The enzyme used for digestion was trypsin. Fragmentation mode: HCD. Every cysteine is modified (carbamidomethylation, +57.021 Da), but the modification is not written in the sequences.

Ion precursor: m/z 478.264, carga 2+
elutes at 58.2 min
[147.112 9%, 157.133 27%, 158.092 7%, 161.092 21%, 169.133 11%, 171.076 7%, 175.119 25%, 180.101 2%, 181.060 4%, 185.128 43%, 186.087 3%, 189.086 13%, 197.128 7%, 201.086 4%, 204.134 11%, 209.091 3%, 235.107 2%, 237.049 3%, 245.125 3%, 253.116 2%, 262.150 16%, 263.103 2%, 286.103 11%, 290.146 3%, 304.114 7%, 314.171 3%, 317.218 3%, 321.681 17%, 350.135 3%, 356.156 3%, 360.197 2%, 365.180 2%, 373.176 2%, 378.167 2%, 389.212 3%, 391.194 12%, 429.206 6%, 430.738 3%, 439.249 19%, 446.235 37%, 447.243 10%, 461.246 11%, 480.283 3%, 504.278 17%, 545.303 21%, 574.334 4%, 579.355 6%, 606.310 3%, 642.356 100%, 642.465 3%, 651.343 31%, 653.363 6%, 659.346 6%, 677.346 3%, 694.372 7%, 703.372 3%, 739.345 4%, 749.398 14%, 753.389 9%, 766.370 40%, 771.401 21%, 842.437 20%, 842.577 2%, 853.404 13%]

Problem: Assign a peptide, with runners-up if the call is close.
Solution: LAEPVGVDR
Assignment confidence: 0.99

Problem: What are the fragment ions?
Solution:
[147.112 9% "n/a", 157.133 27% "a2", 158.092 7% "y1-17", 161.092 21% "n/a", 169.133 11% "internal PV-28", 171.076 7% "n/a", 175.119 25% "y1", 180.101 2% "n/a", 181.060 4% "n/a", 185.128 43% "b2", 186.087 3% "n/a", 189.086 13% "n/a", 197.128 7% "internal PV", 201.086 4% "internal AE", 204.134 11% "n/a", 209.091 3% "n/a", 235.107 2% "n/a", 237.049 3% "n/a", 245.125 3% "n/a", 253.116 2% "n/a", 262.150 16% "n/a", 263.103 2% "n/a", 286.103 11% "n/a", 290.146 3% "y2", 304.114 7% "n/a", 314.171 3% "b3", 317.218 3% "n/a", 321.681 17% "y6(2+)", 350.135 3% "n/a", 356.156 3% "n/a", 360.197 2% "n/a", 365.180 2% "n/a", 373.176 2% "n/a", 378.167 2% "n/a", 389.212 3% "y3", 391.194 12% "n/a", 429.206 6% "y4-17", 430.738 3% "n/a", 439.249 19% "n/a", 446.235 37% "y4", 447.243 10% "n/a", 461.246 11% "n/a", 480.283 3% "n/a", 504.278 17% "n/a", 545.303 21% "y5", 574.334 4% "n/a", 579.355 6% "n/a", 606.310 3% "n/a", 642.356 100% "y6", 642.465 3% "n/a", 651.343 31% "n/a", 653.363 6% "n/a", 659.346 6% "n/a", 677.346 3% "n/a", 694.372 7% "n/a", 703.372 3% "n/a", 739.345 4% "n/a", 749.398 14% "n/a", 753.389 9% "y7-18", 766.370 40% "n/a", 771.401 21% "y7", 842.437 20% "y8", 842.577 2% "n/a", 853.404 13% "n/a"]

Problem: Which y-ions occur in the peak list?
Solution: y1, y2, y3, y4, y5, y6, y7 and y8.

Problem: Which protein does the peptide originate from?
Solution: MOSC domain-containing protein (B9G79_07485, A0A1Z3N7J6, Bdellovibrio bacteriovorus), residues 163 to 171.

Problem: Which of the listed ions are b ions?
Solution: b2 and b3.

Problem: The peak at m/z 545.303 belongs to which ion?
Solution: The ion observed at m/z 545.303 is y5. It represents the last 5 residues (VGVDR), charge 1+.